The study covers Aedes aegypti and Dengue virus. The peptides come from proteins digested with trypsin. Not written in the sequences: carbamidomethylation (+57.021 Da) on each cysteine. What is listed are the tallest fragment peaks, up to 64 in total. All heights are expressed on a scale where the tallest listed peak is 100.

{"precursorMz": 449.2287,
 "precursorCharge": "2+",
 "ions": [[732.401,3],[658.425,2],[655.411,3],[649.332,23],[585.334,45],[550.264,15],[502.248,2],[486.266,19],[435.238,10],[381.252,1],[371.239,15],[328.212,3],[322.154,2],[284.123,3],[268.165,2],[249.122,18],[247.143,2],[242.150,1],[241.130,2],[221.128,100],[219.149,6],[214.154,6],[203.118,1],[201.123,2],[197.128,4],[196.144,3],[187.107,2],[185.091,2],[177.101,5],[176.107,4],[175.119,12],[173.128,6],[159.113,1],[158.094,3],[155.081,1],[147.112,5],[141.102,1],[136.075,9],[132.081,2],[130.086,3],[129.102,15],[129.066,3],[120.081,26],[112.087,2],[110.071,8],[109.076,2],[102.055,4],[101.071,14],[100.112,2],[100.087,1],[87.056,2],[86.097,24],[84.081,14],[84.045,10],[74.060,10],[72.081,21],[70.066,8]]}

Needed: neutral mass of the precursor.
896.443 Da; that is (m/z − 1.00728) times 2.

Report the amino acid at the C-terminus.
The residue is arginine (R).

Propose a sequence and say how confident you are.
TFVDLM[+15.9949]R (confidence 0.99)

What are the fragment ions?
221.128  a(2)
585.334  y(5)-CH4SO
120.081  imm F
86.097  imm L/I
649.332  y(5)
72.081  imm V
486.266  y(4)-CH4SO
249.122  b(2)
371.239  y(3)-CH4SO
550.264  y(4)
175.119  y(1)
74.060  a(1)
435.238  y(3)
219.149  int FV-CO
732.401  y(6)-CH4SO
158.094  y(1)-NH3
322.154  y(2)
112.087  imm R-NH3
247.143  int FV

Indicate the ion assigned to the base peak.
Ion a(2) is the peak at m/z 221.128: the first 2 residues (TF), charge 1+, minus CO.

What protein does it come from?
Genome polyprotein (A0A1S6Q9R3, Dengue virus), residues 2007 to 2013; the same sequence is also encoded elsewhere (other genes: 176).

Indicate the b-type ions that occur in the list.
b2.